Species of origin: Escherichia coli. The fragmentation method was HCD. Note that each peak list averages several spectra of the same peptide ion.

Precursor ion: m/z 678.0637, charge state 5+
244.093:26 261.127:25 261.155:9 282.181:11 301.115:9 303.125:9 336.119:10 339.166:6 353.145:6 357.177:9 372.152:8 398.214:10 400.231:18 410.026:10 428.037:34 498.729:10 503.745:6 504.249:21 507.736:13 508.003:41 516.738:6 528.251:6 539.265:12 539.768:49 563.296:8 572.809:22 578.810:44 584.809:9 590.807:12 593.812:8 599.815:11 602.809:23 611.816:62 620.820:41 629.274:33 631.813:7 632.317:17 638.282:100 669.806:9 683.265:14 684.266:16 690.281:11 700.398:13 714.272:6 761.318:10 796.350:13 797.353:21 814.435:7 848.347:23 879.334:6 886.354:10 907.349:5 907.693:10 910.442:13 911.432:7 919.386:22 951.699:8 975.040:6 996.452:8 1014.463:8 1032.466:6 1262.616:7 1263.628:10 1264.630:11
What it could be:
  YGDQAMAGMDHSQMMGHMGHGNMN(+0.98)HM(+15.99)NHGGK (unlikely, 25%)
  YGDQAMAGMDHSQMMGHMGHGN(+0.98)MNHM(+15.99)NHGGK (unlikely, 15%)
  YGDQAMAGMDHSQMMGHMGHGNMNHM(+15.99)N(+0.98)HGGK (unlikely, 10%)
  anything else (possible, 50%)
These differ only in where the modification sits.
Fragment annotation, taking the likeliest candidate:
m/z 261.155: y3
m/z 398.214: y4
m/z 796.350: y7
m/z 907.693: y25(3+)
m/z 975.040: y27(3+)
m/z 336.119: b3
m/z 907.349: b9-18